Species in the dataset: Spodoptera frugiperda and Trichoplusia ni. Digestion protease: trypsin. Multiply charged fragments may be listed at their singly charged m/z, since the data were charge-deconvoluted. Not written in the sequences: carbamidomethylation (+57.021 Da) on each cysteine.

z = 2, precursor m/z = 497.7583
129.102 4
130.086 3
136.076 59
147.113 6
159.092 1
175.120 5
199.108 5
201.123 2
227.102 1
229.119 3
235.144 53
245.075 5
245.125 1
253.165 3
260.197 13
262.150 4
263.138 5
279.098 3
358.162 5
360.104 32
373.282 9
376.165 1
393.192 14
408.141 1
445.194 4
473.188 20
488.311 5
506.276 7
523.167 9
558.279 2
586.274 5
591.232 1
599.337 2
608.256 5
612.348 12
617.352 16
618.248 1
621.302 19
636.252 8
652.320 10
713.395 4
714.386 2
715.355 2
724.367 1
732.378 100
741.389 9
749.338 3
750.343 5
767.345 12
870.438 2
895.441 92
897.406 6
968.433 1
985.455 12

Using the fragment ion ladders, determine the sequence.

For precursor m/z 497.7583 and charge 2+: neutral mass 993.502 Da.

The y ladder begins at 19.018 (water plus a proton) and is read from the C-terminus:
y1 147.113: +128.095 = K
y2 260.197: +113.084 = L/I
y3 373.282: +113.085 = L/I
y4 488.311: +115.029 = D
y5 617.352: +129.041 = E
y6 732.378: +115.026 = D
y7 895.441: +163.063 = Y
Step from the last y ion to MH+: 99.07 = V

Calculated mass 993.502 Da; matched peptide VYDEDLLK. Telling L from I takes more than these masses.

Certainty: 99%
Explained peaks: 147.11 (y1) | 260.20 (y2) | 373.28 (y3) | 488.31 (y4) | 617.35 (y5) | 732.38 (y6) | 895.44 (y7) | 263.14 (b2) | 129.10 (y1-H2O) | 130.09 (y1-NH3) | 599.34 (y5-H2O) | 715.36 (y6-NH3) | 235.14 (a2) | 201.12 (int DL-CO) | 229.12 (int DL) | 245.08 (int DE) | 279.10 (int YD) | 358.16 (int EDL) | 360.10 (int DED) | 408.14 (int YDE) | 473.19 (int DEDL) | 523.17 (int YDED) | 136.08 (Imm-Y)